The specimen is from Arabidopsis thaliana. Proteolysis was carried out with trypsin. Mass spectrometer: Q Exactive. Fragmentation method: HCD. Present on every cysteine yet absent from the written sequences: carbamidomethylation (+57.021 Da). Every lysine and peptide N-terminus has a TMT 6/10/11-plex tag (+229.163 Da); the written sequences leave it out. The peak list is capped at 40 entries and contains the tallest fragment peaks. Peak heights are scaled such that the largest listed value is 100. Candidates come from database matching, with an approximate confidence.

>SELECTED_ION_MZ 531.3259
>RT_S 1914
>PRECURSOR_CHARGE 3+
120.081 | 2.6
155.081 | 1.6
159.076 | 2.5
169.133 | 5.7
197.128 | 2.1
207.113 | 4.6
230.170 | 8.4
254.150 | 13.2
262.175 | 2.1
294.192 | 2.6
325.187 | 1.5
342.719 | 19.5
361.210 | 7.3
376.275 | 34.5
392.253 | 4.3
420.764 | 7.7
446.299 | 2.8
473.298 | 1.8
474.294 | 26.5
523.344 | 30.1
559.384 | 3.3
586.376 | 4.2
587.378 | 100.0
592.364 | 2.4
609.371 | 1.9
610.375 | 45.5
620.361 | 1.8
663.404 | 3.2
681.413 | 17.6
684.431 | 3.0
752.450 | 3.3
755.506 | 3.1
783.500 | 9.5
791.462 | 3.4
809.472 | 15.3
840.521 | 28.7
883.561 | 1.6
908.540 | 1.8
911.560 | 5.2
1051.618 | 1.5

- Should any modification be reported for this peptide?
  None.

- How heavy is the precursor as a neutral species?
  1590.956 Da, the result of (m/z minus 1.00728) times 3.

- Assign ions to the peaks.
  y1 +K (376.275) | y2 +F (523.344) | y2++ (262.175) | y3 +S (610.375) | y4 +A (681.413) | y5 +A (752.450) | y6 +G (809.472) | y7 +V (908.540) | b1 +M (361.210) | b2 +I (474.294) | b3 +L (587.378) | b4 +P (684.431) | b5 +V (783.500) | b6 +G (840.521) | b7 +A (911.560) | y3-H2O (592.364) | y4-H2O (663.404) | y6-H2O (791.462) | b9-H2O (1051.618) | a2 (446.299) | a3 (559.384) | a5 (755.506) | a7 (883.561) | int AS (159.076) | int PV-CO (169.133) | int PV (197.128) | int PVG (254.150) | int PVGA (325.187) | imm(F) (120.081) | intact tag (230.170)

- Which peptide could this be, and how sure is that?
  #1 MILPVGAASFK | 99%

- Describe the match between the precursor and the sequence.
  The expected m/z is 531.3264, making the error -0.9 ppm.